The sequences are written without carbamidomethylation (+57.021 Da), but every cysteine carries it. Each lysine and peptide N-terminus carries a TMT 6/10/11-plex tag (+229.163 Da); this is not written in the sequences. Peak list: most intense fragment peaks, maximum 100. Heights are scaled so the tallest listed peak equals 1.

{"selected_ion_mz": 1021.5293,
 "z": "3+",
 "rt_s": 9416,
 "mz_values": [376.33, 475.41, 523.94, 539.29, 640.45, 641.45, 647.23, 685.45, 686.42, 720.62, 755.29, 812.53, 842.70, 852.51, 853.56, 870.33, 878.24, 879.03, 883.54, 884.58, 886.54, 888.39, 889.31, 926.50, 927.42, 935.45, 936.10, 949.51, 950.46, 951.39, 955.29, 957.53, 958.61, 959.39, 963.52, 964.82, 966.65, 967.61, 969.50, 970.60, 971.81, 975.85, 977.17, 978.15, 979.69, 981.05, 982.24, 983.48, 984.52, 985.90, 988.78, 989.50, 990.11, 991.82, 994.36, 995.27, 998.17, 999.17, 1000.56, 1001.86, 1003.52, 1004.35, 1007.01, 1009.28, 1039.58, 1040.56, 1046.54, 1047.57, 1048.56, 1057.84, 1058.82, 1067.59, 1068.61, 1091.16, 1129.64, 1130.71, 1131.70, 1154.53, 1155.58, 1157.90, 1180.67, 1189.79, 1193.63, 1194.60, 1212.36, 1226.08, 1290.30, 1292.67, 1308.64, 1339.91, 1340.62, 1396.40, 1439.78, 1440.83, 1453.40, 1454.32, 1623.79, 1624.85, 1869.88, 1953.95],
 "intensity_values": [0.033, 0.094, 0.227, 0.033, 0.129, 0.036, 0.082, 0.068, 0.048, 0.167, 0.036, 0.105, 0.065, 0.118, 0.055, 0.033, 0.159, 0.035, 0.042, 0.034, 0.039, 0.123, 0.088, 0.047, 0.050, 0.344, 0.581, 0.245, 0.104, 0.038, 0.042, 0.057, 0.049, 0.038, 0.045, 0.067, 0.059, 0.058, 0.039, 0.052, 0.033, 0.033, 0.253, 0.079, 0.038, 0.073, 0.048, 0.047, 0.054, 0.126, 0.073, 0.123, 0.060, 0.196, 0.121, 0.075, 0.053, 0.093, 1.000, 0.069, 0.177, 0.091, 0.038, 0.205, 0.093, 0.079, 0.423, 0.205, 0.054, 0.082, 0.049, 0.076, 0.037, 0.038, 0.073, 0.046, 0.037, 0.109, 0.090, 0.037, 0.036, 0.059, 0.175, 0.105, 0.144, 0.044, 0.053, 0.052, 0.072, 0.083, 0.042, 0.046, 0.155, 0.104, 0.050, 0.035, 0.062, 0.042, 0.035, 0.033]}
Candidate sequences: {"VRAEPTPSPQFPFADM[Oxidation]PPPDTYK": "confident"}
Modifications: oxidation on M16
Chemical formula: C135[13C]8H214N30[15N]2O40S
Calculated monoisotopic mass: 3061.5625 Da
Intensity explained: 46%
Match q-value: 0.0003
Protein match: Titin (Ttn, A2ASS6)
Interpreted peaks: 376.33 is y1 | 475.41 is y6++ | 523.94 is y7++ | 640.45 is y3 | 641.45 is y3 13C | 647.23 is b10++ | 685.45 is b4 | 720.62 is b11++ | 812.53 is y12++ | 842.70 is b13++ | 852.51 is y5 | 853.56 is y5 13C | 878.24 is b14++ | 883.54 is b6 | 926.50 is b15-H2O++ | 935.45 is b15++ | 949.51 is y6 | 950.46 is y6 13C | 963.52 is b7-NH3 | 989.50 is y15-H2O++ | 1009.28 is b16++ | 1039.58 is a8 | 1046.54 is y7 | 1047.57 is y7 13C | 1057.84 is b17++ | 1067.59 is b8 | 1068.61 is b8 13C | 1154.53 is b19++ | 1189.79 is y19++ | 1193.63 is y8 | 1194.60 is y8 13C | 1212.36 is b20++ | 1292.67 is b10 | 1308.64 is y9 | 1439.78 is b11 | 1440.83 is b11 13C | 1623.79 is y12 | 1624.85 is y12 13C | 1869.88 is b15

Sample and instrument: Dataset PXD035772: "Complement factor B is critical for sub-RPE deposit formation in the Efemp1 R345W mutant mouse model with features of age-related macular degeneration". The biological source of the sample is Mus musculus. The study tests whether alternative complement pathway factor B (Cfb) is needed for sub-RPE deposit formation in Efemp1 R345W knock-in mice, a model with features of age-related macular degeneration. Eye proteomes from aged mice of different genotypes were compared by TMT11 multiplexed quantitative proteomics. All runs are fractions of one pooled labelled sample. The protease here was trypsin. How were the spectra acquired? On Orbitrap Fusion Lumos, using CID. Expect fragment mass errors of up to 0.5 m/z.